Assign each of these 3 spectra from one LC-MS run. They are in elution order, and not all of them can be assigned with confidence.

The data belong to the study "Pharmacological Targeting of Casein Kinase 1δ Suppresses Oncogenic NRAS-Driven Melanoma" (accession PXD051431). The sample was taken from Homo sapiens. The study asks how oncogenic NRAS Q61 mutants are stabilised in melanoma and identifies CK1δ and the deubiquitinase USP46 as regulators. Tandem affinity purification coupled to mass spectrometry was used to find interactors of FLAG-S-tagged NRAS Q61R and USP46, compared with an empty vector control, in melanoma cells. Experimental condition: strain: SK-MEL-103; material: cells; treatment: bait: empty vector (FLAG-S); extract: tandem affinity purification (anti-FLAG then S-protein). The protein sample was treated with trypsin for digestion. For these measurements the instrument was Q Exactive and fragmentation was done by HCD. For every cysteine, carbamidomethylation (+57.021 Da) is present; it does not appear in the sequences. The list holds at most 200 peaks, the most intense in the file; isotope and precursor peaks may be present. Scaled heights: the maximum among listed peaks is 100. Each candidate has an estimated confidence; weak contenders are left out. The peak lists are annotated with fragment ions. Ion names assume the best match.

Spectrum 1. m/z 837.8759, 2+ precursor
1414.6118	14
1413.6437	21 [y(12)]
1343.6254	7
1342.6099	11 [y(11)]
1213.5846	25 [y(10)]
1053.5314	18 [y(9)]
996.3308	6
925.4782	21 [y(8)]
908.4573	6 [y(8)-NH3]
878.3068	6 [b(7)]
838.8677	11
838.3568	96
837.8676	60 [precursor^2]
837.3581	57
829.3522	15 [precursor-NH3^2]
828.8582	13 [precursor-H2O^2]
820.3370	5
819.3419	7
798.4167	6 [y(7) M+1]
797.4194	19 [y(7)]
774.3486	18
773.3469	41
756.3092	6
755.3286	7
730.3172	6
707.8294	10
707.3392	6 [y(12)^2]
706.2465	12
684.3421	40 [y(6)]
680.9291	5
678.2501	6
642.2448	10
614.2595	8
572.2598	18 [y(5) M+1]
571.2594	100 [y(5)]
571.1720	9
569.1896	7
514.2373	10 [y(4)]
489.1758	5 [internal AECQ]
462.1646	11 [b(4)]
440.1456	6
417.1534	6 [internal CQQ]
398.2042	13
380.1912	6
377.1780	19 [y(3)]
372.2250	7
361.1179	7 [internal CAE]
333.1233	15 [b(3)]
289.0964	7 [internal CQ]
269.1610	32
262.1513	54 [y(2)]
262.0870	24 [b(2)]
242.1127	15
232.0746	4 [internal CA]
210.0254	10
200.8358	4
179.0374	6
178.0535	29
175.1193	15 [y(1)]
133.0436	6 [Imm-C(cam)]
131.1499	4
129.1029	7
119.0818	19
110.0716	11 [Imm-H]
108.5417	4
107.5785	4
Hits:
1. TCAECQQLIGHDSR | 0.99
Calculated mass: 1673.7250 Da | Precursor mass error: +7.3 ppm

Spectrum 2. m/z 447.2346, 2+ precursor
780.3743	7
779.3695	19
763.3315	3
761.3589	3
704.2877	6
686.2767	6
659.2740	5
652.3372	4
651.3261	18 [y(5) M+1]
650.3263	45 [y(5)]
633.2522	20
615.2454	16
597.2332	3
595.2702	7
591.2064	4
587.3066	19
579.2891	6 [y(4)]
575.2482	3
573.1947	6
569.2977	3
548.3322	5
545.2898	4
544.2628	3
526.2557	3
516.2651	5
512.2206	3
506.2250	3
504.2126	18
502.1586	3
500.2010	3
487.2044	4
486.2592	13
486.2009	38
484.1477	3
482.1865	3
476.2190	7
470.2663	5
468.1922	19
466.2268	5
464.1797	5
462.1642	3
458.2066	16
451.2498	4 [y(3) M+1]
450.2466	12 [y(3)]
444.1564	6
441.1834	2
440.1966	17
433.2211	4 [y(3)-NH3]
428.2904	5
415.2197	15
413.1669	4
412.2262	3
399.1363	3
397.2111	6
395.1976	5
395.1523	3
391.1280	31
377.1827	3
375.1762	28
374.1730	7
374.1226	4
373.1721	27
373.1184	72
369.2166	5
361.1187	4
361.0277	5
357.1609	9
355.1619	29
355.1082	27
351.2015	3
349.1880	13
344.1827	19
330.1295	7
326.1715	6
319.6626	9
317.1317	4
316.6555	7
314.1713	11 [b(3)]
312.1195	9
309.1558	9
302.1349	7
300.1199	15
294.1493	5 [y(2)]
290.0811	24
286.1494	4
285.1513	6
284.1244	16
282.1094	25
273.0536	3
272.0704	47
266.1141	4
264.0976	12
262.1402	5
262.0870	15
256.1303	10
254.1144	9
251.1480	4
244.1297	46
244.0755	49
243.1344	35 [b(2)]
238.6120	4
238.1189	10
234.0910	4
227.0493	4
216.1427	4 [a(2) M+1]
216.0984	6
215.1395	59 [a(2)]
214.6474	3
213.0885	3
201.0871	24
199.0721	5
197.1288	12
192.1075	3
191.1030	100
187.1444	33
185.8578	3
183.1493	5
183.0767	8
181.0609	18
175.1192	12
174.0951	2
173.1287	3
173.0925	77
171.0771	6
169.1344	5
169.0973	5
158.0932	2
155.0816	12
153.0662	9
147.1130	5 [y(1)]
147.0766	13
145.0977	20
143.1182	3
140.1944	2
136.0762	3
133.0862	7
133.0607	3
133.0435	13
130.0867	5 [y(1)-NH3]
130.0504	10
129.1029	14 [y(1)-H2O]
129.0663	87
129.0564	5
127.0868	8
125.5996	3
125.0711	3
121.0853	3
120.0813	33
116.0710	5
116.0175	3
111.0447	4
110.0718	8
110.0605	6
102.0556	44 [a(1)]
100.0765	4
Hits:
1. ELAERM(+15.99)K selected as M+1 | 0.40
2. LEAEKM(+15.99)R selected as M+1 | 0.20

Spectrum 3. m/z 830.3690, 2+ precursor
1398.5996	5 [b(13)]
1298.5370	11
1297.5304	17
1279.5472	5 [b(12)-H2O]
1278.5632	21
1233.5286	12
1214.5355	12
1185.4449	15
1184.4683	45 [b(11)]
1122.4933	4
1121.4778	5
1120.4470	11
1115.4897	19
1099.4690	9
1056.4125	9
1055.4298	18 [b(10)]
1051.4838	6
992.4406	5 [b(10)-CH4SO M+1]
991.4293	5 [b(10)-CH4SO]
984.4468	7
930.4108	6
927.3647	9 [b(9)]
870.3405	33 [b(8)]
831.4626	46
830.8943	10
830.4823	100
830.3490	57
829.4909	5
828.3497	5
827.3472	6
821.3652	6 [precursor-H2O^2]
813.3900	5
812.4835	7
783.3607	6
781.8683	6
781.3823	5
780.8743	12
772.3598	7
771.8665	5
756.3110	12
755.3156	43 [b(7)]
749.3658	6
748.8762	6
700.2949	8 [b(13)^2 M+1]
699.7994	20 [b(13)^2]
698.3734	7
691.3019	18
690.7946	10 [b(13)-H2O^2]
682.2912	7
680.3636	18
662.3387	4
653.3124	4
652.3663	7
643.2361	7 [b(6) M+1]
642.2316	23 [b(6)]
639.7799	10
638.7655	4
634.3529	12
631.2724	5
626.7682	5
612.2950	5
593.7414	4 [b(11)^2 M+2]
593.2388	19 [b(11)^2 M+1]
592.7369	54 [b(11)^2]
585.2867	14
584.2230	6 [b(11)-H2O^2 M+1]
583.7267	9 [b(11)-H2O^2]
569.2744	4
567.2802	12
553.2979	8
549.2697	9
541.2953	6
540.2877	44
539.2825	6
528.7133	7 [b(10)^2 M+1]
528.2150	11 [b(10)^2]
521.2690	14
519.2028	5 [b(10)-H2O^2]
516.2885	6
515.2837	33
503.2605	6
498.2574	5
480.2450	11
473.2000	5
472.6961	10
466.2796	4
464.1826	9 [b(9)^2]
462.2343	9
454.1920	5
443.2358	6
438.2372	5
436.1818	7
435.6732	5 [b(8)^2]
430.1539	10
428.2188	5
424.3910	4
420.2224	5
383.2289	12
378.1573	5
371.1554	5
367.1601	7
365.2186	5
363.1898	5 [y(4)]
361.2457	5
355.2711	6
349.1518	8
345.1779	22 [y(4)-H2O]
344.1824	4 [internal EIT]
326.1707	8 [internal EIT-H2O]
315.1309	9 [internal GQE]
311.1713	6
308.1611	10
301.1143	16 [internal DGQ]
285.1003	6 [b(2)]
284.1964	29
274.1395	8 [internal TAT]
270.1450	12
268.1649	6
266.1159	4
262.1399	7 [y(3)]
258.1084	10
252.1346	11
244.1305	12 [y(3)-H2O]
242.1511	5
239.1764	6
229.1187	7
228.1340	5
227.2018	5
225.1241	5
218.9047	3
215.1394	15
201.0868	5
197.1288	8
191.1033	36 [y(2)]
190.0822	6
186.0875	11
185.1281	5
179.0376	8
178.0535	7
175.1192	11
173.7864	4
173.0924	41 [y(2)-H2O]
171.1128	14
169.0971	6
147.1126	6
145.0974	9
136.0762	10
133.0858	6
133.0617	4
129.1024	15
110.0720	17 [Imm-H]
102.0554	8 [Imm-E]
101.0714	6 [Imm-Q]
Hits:
1. HM(+15.99)DGGQIDGQEITATA | 0.99
Calculated mass: 1658.7206 Da | Precursor mass error: +1.7 ppm